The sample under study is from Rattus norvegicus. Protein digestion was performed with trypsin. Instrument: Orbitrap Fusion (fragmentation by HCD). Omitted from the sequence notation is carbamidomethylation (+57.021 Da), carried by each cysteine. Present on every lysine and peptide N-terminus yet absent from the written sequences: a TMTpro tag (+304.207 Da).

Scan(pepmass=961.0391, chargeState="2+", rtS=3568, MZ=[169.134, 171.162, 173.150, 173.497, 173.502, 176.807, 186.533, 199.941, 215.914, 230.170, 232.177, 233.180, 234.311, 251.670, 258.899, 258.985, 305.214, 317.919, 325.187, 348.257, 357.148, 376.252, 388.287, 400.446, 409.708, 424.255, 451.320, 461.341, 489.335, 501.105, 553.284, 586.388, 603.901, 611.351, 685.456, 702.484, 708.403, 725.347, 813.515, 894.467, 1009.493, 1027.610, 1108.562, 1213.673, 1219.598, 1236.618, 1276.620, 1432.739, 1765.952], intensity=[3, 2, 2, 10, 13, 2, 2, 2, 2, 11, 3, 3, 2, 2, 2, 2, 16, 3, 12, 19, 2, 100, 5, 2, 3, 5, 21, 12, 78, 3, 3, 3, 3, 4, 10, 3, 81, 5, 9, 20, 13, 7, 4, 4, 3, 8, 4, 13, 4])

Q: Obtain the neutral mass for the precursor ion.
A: 1920.064 Da, from (m/z − 1.00728) × 2.

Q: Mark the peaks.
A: whole tag 305.214; internal-PVQ 325.187; a1 348.257; b1 376.252; internal-PVQV 424.255; y1 451.320; a2 461.341; b2 489.335; b3 586.388; y2 611.351; b4 685.456; y3 708.403; b5 813.515; y5 894.467; y6 1009.493; b7 1027.610; y7 1108.562; b9 1213.673; y8-NH3 1219.598; y8 1236.618; y10 1432.739

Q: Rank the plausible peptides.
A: AIPVQVDGEPCK
Estimated confidence: 99%

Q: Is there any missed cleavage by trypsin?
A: None were missed.